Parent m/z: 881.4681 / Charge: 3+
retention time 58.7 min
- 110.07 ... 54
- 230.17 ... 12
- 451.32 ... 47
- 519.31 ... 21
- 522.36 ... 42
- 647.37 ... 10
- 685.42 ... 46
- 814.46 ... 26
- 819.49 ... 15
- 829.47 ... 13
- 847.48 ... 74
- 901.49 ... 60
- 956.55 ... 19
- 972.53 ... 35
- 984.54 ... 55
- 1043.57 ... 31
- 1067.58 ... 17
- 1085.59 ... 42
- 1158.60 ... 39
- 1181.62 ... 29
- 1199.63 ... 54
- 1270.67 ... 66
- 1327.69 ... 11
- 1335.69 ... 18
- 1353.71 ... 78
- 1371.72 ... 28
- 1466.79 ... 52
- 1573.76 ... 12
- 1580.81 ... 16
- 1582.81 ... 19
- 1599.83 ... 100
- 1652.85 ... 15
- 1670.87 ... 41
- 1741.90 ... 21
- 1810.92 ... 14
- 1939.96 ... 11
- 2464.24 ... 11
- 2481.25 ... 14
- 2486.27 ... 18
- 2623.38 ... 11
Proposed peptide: [+304.2071]-VDQSLHTNATLDAASEYAK[+304.2071] [confident, 99%]
Mods: a TMTpro tag on the N-terminus and a TMTpro tag on K19 | Elemental formula: C102[13C]14H186N26[15N]4O39 | Theoretical neutral mass: 2641.3845 Da | Mass error: -0.8 ppm | Intensity explained: 91% | Cleavages seen: 16 of 18 | Protein's organism: Rattus norvegicus | Measured neutral mass: 2641.382 Da | Stretches of unproven order: V1-D2, S4-L5
What each peak is:
451.32: y1+
522.36: y2+
685.42: y3+
814.46: y4+
901.49: y5+
972.53: y6+
1043.57: y7+
1158.60: y8+
519.31: b2+
647.37: b3+
847.48: b5+
984.54: b6+
1085.59: b7+
1199.63: b8+
1270.67: b9+
1371.72: b10+
1599.83: b12+
1670.87: b13+
1741.90: b14+
829.47: b5-H2O+
1067.58: b7-H2O+
1181.62: b8-H2O+
1353.71: b10-H2O+
1466.79: b11-H2O+
1582.81: b12-NH3+
1652.85: b13-H2O+
1810.92: b15-H2O+
1939.96: b16-H2O+
819.49: a5+
956.55: a6+
110.07: imm H

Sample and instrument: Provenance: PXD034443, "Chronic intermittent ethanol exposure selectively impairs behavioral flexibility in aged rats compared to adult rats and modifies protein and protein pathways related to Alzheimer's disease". Organism: Rattus norvegicus. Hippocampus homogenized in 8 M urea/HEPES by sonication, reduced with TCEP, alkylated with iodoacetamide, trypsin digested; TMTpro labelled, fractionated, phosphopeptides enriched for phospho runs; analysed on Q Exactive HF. Conditions of this sample: material: hippocampus; time: young adult (8 weeks old at start); tmt mix: ethanol gavage and water gavage rats; fraction: 20. Digestion of the proteins employed trypsin. The experiment used Q Exactive HF as its mass spectrometer.